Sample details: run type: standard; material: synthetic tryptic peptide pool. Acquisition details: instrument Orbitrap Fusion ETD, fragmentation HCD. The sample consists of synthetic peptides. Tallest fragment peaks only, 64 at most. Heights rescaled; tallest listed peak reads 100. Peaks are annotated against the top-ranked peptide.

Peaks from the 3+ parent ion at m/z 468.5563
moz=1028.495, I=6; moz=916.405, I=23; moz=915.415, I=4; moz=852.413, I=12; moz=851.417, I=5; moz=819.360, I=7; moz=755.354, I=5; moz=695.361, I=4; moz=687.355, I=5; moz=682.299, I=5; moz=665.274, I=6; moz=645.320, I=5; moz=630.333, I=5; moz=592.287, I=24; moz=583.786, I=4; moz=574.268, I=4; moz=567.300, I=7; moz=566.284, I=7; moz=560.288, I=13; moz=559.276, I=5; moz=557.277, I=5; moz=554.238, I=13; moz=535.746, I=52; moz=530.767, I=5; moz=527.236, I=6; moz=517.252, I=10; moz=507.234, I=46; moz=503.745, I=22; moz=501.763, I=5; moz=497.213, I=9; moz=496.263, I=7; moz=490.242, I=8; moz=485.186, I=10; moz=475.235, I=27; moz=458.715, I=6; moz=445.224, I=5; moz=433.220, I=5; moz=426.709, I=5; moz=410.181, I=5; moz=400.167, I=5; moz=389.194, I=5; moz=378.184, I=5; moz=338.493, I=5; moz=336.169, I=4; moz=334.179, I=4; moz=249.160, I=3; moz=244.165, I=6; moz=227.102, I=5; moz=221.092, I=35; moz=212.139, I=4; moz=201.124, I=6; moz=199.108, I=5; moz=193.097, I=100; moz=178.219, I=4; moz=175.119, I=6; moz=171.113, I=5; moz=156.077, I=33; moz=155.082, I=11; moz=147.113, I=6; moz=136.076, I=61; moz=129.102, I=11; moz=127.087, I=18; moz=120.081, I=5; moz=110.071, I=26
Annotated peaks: 156.077: y(1) +H, 400.167: y(3) +PM[Oxidation], 497.213: y(4) +P, 554.238: y(5) +G, 682.299: y(6) +Q, 819.360: y(7) +H, 410.181: y(7)++, 916.405: y(8) +P, 458.715: y(8)++, 507.234: y(9)++ +P, 535.746: y(10)++ +G, 592.287: y(11)++ +L, 221.092: b(2) +GY, 334.179: b(3) +L, 336.169: y(3)-CH4SO, 433.220: y(4)-CH4SO, 490.242: y(5)-CH4SO, 665.274: y(6)-NH3, 755.354: y(7)-CH4SO, 378.184: y(7)-CH4SO++, 852.413: y(8)-CH4SO, 426.709: y(8)-CH4SO++, 475.235: y(9)-CH4SO++, 503.745: y(10)-CH4SO++, 527.236: y(10)-NH3++, 560.288: y(11)-CH4SO++, 567.300: b(6)-H2O, 445.224: b(9)-H2O++, 193.097: a(2), 127.087: int. GP-CO, 155.082: int. GP, 171.113: int. LG, 389.194: int. GPPH, 517.252: int. PPHQG, 110.071: immonium H, 136.076: immonium Y
Proposed peptides: {"GYLGPPHQGPPM[Oxidation]H": "99%"}
Chemical formula: C63H90N18O17S
Monoisotopic mass: 1402.6452 Da
Precursor mass error: +1.3 ppm
Backbone bonds with an ion: 10 of 12
Neutral mass: 1402.647 Da
Cleavage: one end was not made by the enzyme
Residues whose order the peaks leave open: G1-Y2, P11-M12